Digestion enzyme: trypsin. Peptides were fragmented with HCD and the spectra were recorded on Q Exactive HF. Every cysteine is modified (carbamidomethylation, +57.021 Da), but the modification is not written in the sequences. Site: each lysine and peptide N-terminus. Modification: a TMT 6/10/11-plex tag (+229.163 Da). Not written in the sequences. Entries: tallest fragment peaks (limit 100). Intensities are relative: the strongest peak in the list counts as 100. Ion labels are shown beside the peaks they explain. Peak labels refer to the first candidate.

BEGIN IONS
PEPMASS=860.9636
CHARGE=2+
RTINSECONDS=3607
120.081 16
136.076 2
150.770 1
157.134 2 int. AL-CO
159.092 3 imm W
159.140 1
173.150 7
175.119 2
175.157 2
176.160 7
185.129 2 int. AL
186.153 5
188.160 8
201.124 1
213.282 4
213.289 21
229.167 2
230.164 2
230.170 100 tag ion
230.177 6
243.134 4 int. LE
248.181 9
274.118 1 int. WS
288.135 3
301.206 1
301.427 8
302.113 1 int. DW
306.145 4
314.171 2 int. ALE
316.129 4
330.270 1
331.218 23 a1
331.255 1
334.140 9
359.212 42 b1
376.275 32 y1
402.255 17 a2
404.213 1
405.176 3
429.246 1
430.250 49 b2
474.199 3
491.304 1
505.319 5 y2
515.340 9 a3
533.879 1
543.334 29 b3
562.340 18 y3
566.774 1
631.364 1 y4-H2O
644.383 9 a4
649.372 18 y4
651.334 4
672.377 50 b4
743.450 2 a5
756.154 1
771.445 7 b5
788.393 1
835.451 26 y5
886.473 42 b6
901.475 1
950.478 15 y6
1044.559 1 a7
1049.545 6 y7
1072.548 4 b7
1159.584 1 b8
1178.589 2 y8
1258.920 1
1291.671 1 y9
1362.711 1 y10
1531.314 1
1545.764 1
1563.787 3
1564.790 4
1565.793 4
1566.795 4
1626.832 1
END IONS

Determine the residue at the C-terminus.
K = lysine.

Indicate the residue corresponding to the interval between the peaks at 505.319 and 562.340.
A difference of 57.021 is observed; it matches glycine (G), residue mass 57.021.

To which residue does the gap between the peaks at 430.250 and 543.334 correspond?
Here the gap is 113.084, a match for leucine or isoleucine (L/I) with its residue mass of 113.084.

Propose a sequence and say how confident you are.
EALEVDWSGEK, firm, 99%

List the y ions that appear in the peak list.
y1, y2, y3, y4, y5, y6, y7, y8, y9 and y10.